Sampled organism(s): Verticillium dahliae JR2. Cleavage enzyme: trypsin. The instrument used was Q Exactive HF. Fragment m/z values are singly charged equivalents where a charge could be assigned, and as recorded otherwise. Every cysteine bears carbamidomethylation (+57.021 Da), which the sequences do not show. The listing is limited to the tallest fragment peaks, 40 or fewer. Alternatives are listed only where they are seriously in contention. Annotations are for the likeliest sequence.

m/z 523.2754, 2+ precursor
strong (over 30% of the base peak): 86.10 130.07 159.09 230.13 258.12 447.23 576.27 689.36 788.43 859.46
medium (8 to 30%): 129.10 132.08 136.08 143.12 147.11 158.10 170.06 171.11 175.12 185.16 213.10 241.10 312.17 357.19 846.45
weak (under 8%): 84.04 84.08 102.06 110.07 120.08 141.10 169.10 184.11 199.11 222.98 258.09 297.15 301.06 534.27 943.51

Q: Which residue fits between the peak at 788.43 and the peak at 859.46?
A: A gap of 71.03 fits alanine (A), residue mass 71.04.

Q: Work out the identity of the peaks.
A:
ion	m/z
imm. E-H2O	84.04
imm. L/I	86.10
imm. E	102.06
AV-CO internal	143.12
imm. W	159.09
AV internal	171.11
y(1)	175.12
a(2)	230.13
b(2)	258.12
b(3)	357.19
y(4)	447.23
y(5)	576.27
y(6)	689.36
y(7)	788.43
y(8)	859.46

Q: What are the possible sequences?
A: WAVIEGNTR (confidence 99%)

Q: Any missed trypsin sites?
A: No site was missed.

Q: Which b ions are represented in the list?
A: b2 and b3.

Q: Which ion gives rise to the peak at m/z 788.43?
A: The ion y(7) gives the peak at m/z 788.43; it corresponds to the last 7 residues (VIEGNTR), charge 1+.